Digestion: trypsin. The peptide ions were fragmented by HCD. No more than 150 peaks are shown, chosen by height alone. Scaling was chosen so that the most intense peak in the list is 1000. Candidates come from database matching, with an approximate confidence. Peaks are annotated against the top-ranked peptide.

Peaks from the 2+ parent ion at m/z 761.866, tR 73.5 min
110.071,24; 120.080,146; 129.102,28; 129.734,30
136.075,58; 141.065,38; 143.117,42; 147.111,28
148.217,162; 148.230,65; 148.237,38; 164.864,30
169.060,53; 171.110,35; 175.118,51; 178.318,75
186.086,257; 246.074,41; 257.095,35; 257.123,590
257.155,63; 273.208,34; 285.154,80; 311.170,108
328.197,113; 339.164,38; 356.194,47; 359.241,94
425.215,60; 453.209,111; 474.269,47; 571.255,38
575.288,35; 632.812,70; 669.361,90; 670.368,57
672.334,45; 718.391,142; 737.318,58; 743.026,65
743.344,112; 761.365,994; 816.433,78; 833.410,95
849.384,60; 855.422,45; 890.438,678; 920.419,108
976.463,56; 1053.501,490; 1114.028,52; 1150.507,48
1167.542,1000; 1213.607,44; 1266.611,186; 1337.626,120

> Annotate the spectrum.
y1 +R = 175.118; y3 +AL = 359.241; y4 +D = 474.269; y6 +ML = 718.391; y7 +D = 833.410; y8 +G = 890.438; y9 +Y = 1053.501; y10 +N = 1167.542; y11 +V = 1266.611; y12 +A = 1337.626; b2 +AN = 186.086; b3 +A = 257.123; b4 +V = 356.194; y10-NH3 = 1150.507; b2-NH3 = 169.060; b4-NH3 = 339.164; b5-NH3 = 453.209; a4 = 328.197; int(AV-CO) = 143.117; int(AV) = 171.110; int(NAV) = 285.154; imm Y = 136.075

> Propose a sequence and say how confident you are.
ANAVNYGDMLDALR 0.99

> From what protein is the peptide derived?
Proteophosphoglycan ppg4 (FGENESH: predicted gene_14.109, A0A0K3CNX5, Rhodotorula toruloides), residues 261 to 274.